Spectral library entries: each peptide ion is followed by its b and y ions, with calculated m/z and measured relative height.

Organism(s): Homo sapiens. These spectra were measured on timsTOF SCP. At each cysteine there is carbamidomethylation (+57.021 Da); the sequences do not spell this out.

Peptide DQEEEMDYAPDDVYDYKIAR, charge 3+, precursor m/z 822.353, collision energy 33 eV
1354.664  9% [y11]
1142.584  12% [y9]
1111.483  33% [y18(2+)]
1111.388  11% [b9]
1046.962  9% [y17(2+)]
1040.351  19% [b8]
1027.557  9% [y8]
982.441  24% [y16(2+)]
928.489  17% [y7]
917.919  33% [y15(2+)]
877.288  18% [b7]
852.399  35% [y14(2+)]
794.886  38% [y13(2+)]
765.425  38% [y6]
762.261  44% [b6]
713.354  35% [y12(2+)]
677.836  69% [y11(2+)]
650.398  23% [y5]
631.221  24% [b5]
514.282  17% [y8(2+)]
502.178  31% [b4]
487.335  15% [y4]
464.748  17% [y7(2+)]
373.135  100% [b3]
359.240  28% [y3]
244.093  49% [b2]

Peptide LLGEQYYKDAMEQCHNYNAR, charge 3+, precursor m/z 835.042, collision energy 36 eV
1312.624  25% [b11]
1191.496  49% [y9]
1110.547  37% [b9]
1045.944  53% [y16(2+)]
990.933  57% [b16(2+)]
981.915  97% [y15(2+)]
900.383  26% [y14(2+)]
867.425  31% [b7]
865.382  26% [b14(2+)]
818.851  61% [y13(2+)]
785.366  84% [b13(2+)]
774.364  9% [y6]
754.804  39% [y12(2+)]
721.337  60% [b12(2+)]
704.361  24% [b6]
697.290  67% [y11(2+)]
661.772  67% [y10(2+)]
637.305  11% [y5]
596.252  98% [y9(2+)]
541.298  29% [b5]
523.262  37% [y4]
467.701  64% [y7(2+)]
413.239  60% [b4]
387.686  95% [y6(2+)]
360.199  34% [y3]
284.197  100% [b3]

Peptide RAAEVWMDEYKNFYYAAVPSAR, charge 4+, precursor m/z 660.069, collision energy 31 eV
1088.483  10% [b9]
1019.462  42% [b16(2+)]
983.943  83% [b15(2+)]
959.440  35% [b8]
902.412  53% [b14(2+)]
844.413  32% [b7]
834.447  29% [y8]
820.880  65% [b13(2+)]
747.346  43% [b12(2+)]
713.373  21% [b6]
690.324  49% [b11(2+)]
671.383  100% [y7]
600.346  30% [y6]
544.745  75% [b9(2+)]
529.309  25% [y5]
527.294  46% [b5]
430.241  78% [y4]
428.225  35% [b4]
422.710  34% [b7(2+)]
333.188  59% [y3]
265.158  77% [y5(2+)]

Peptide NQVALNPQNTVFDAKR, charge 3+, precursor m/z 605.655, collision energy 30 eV
1175.617  19% [y10]
1078.564  33% [y9]
979.496  9% [b9]
950.505  8% [y8]
865.453  69% [b8]
836.462  43% [y7]
786.928  25% [y14(2+)]
737.394  53% [b7]
735.415  75% [y6]
701.875  40% [y12(2+)]
645.333  83% [y11(2+)]
640.341  32% [b6]
636.346  43% [y5]
588.312  100% [y10(2+)]
526.298  41% [b5]
489.278  47% [y4]
413.214  54% [b4]
374.251  57% [y3]
368.211  63% [y6(2+)]
342.177  70% [b3]
303.214  68% [y2]
243.109  82% [b2]

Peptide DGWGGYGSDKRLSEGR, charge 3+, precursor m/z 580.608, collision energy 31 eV
845.495  6% [y7]
812.895  11% [y15(2+)]
784.384  16% [y14(2+)]
693.263  10% [b7]
691.345  100% [y13(2+)]
662.834  49% [y12(2+)]
636.241  5% [b6]
634.323  14% [y11(2+)]
561.299  13% [y5]
552.791  29% [y10(2+)]
524.281  17% [y9(2+)]
480.765  26% [y8(2+)]
473.178  9% [b5]
448.215  10% [y4]
423.251  43% [y7(2+)]
416.156  23% [b4]
361.183  12% [y3]
359.204  19% [y6(2+)]
359.135  40% [b3]
232.140  10% [y2]

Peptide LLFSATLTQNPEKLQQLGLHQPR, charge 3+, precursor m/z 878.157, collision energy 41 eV
1203.648  39% [y21(2+)]
1086.598  49% [y19(2+)]
1051.079  56% [y18(2+)]
1000.555  45% [y17(2+)]
948.537  81% [y8]
944.013  53% [y16(2+)]
893.490  71% [y15(2+)]
829.460  60% [y14(2+)]
820.479  21% [y7]
778.938  56% [b14(2+)]
772.439  82% [y13(2+)]
723.912  49% [y12(2+)]
722.396  17% [b13(2+)]
707.395  71% [y6]
659.391  65% [y11(2+)]
650.373  9% [y5]
633.361  55% [b6]
537.289  69% [y4]
532.313  7% [b5]
474.772  100% [y8(2+)]
461.276  36% [b4]
400.230  52% [y3]
374.244  65% [b3]
272.172  36% [y2]
227.175  57% [b2]

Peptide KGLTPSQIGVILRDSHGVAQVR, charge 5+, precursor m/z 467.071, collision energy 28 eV
968.491  38% [y9]
753.929  85% [y14(2+)]
725.418  25% [y13(2+)]
712.399  50% [b7]
675.884  33% [y12(2+)]
629.373  45% [y6]
619.342  45% [y11(2+)]
584.340  18% [b6]
572.352  18% [y5]
562.800  64% [y10(2+)]
497.308  25% [b5]
473.283  100% [y4]
402.246  62% [y3]
400.255  57% [b4]
383.720  51% [y7(2+)]
299.208  35% [b3]
274.187  42% [y2]

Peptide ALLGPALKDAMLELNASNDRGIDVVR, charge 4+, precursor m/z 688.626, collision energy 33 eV
901.465  39% [y16(2+)]
835.945  62% [y15(2+)]
779.403  73% [y14(2+)]
714.881  35% [y13(2+)]
658.339  43% [y12(2+)]
601.318  100% [y11(2+)]
565.799  26% [y10(2+)]
488.283  28% [y4]
452.287  21% [b5]
373.256  25% [y3]
355.234  50% [b4]

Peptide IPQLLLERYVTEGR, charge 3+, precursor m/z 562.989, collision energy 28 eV
880.464  28% [y7]
787.438  94% [y13(2+)]
738.912  26% [y12(2+)]
724.362  67% [y6]
674.883  100% [y11(2+)]
618.341  19% [y10(2+)]
561.799  54% [y9(2+)]
462.231  33% [y4]
452.287  46% [b4]
361.183  50% [y3]
339.203  45% [b3]

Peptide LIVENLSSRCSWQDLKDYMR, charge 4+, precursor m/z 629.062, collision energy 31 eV
1254.594  50% [y9]
1144.033  60% [y18(2+)]
1094.499  53% [y17(2+)]
1068.514  21% [y8]
1029.978  44% [y16(2+)]
940.456  76% [y7]
916.414  75% [y14(2+)]
872.898  46% [y13(2+)]
829.382  46% [y12(2+)]
825.429  47% [y6]
712.345  64% [y5]
627.800  100% [y9(2+)]
584.250  93% [y4]
470.731  79% [y7(2+)]
469.223  61% [y3]
413.218  68% [y6(2+)]
356.676  87% [y5(2+)]
326.244  38% [b3]
306.159  90% [y2]
227.175  53% [b2]

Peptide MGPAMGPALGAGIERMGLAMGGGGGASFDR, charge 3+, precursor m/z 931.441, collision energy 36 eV
1218.583  49% [y26(2+)]
1040.507  52% [y22(2+)]
1011.431  24% [y11]
983.965  41% [y21(2+)]
954.454  49% [b11]
891.447  56% [b19(2+)]
883.416  23% [b10]
880.391  10% [y10]
826.395  47% [b9]
709.326  27% [y7]
652.305  23% [y6]
642.274  81% [b7]
545.221  66% [b6]
541.738  100% [y12(2+)]
524.246  68% [y4]
488.200  83% [b5]
437.214  58% [y3]
357.159  48% [b4]
286.122  29% [b3]

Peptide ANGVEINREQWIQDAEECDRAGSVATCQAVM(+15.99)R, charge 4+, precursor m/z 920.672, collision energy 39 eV
1297.628  34% [b11]
1192.025  77% [y21(2+)]
1135.483  38% [y20(2+)]
1111.549  32% [b10]
1071.979  41% [b18(2+)]
1071.454  32% [y19(2+)]
1051.502  24% [y9]
1013.941  54% [y18(2+)]
983.490  46% [b9]
978.422  56% [y17(2+)]
952.434  46% [y8]
913.901  49% [y16(2+)]
881.397  26% [y7]
862.921  24% [b15(2+)]
854.448  40% [b8]
849.379  89% [y15(2+)]
827.403  11% [b14(2+)]
780.349  59% [y6]
769.889  17% [b13(2+)]
711.851  68% [y13(2+)]
705.860  39% [b12(2+)]
698.347  28% [b7]
649.318  51% [b11(2+)]
620.318  33% [y5]
598.282  52% [y11(2+)]
584.304  79% [b6]
556.278  100% [b10(2+)]
526.255  40% [y9(2+)]
492.260  55% [y4]
492.249  40% [b9(2+)]
476.721  82% [y8(2+)]
471.220  68% [b5]
441.202  8% [y7(2+)]
427.728  64% [b8(2+)]
421.223  61% [y3]
390.678  87% [y6(2+)]
342.177  49% [b4]
322.154  77% [y2]
243.109  68% [b3]

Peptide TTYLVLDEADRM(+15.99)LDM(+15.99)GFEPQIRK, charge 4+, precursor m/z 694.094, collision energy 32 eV
1098.525  52% [y18(2+)]
1041.983  27% [y17(2+)]
826.895  54% [b14(2+)]
770.452  7% [y6]
641.409  18% [y5]
561.292  82% [y9(2+)]
544.357  100% [y4]
479.250  9% [b4]
385.730  72% [y6(2+)]
366.166  28% [b3]